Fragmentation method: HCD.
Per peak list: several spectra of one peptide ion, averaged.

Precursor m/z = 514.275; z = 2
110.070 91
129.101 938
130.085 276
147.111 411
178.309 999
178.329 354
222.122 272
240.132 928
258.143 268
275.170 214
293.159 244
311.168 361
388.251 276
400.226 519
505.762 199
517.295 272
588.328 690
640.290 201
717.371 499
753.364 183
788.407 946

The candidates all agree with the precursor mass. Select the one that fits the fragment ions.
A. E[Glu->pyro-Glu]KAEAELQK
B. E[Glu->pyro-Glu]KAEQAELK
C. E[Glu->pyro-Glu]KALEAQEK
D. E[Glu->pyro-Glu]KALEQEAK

Best fit: A
Totals of matched b and y ions: 11 for A, 6 for B, 5 for C and 5 for D.

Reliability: confident
Annotation: 147.111 is y1 +K; 275.170 is y2 +Q; 388.251 is y3 +L; 517.295 is y4 +E; 588.328 is y5 +A; 717.371 is y6 +E; 788.407 is y7 +A; 240.132 is b2 +E[Glu->pyro-Glu]K; 311.168 is b3 +A; 640.290 is b6 +EAE; 753.364 is b7 +L; 129.101 is y1-H2O; 130.085 is y1-NH3; 258.143 is y2-NH3; 222.122 is b2-H2O; 293.159 is b3-H2O; 505.762 is prec-NH3(2+)